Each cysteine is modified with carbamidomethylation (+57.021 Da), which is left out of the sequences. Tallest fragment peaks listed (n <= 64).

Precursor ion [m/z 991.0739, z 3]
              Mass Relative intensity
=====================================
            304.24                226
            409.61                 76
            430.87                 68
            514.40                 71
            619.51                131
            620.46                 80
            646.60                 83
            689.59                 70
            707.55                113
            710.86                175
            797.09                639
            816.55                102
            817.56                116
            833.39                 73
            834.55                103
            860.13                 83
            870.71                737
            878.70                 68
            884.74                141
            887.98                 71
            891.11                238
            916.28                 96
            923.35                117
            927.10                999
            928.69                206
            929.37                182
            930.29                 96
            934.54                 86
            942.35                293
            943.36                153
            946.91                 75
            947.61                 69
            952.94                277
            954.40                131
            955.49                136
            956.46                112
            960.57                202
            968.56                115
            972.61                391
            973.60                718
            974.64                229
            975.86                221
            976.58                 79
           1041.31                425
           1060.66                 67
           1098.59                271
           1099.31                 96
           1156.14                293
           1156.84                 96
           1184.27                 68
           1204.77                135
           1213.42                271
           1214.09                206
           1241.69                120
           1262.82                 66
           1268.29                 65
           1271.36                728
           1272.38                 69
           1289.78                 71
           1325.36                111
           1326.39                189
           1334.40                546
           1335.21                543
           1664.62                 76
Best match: DADEDDDDLDLFGDETEEDKKAADER [99%]
PTMs: none | Elemental formula: C119H179N31O58 | Monoisotopic mass: 2970.2010 Da | Intensity explained: 49% | Backbone bonds with an ion: 16 of 25
Assignments: 304.24 y2, 409.61 y7^2+, 646.60 y11^2+, 689.59 y6, 710.86 y12^2+, 797.09 y14^2+, 817.56 y7, 870.71 y15^2+, 927.10 y16^2+, 929.37 y24^3+, 952.94 y25^3+, 1041.31 y18^2+, 1098.59 y19^2+, 1156.14 y20^2+, 1213.42 y21^2+, 1241.69 b22^2+, 1268.29 b23-18^2+, 1271.36 y22^2+, 1334.40 b24^2+

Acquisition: The sample under study is from Oryza sativa. Recorded for this sample: material: undifferentiated cultured cells; extract: tryptic digest. Enzyme used for proteolysis: trypsin. The mass spectrometer used for acquisition was LTQ Orbitrap. MS2 resolution: low (0.5 m/z tolerance).